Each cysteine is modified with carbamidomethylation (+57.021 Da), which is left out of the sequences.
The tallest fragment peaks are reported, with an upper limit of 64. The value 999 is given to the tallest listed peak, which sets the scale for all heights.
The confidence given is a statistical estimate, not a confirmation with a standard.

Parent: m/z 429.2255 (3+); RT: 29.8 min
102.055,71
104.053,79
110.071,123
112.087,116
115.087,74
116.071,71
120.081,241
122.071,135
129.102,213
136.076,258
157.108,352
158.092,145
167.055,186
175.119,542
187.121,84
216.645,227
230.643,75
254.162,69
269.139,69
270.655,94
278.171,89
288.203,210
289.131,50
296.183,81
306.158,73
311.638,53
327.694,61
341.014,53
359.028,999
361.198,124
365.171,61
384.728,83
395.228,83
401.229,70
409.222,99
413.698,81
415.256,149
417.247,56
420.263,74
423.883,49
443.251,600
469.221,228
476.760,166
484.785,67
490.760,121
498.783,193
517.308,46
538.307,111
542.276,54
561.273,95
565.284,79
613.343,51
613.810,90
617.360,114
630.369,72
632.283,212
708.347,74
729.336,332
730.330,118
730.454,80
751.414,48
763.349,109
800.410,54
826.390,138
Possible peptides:
1. RRFPPYYMR (prob. 0.99)
Precursor mass error: -0.2 ppm
Protein match: Y-box-binding protein 1 (YBX1, P67809)
Protein positions: 191-199
Protein's organism: Homo sapiens
Matched peaks: 443.251 b3-NH3, 175.119 y1, 157.108 b2 2+, 729.336 y5, 136.076 immonium Y, 120.081 immonium F, 469.221 y3, 632.283 y4, 158.092 y1-NH3, 826.390 y6, 490.760 b7 2+, 112.087 immonium R-NH3, 409.222 b6 2+, 270.655 b4-NH3 2+, 413.698 y6 2+, 296.183 b2-NH3, 104.053 immonium M, 565.284 y8 2+, 230.643 b3 2+, 306.158 y2, 401.229 internal RFP, 327.694 b5 2+, 365.171 y5 2+, 800.410 b6-NH3, 289.131 y2-NH3

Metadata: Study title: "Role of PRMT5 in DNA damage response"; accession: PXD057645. Sample source (organism): Homo sapiens. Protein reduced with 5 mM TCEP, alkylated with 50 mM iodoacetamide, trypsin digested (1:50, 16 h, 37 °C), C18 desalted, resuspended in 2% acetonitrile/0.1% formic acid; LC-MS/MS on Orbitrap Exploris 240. Recorded for this sample: treatment: untreated. The peptides come from proteins digested with trypsin. MS instrument: Orbitrap Exploris 240 | fragmentation: HCD.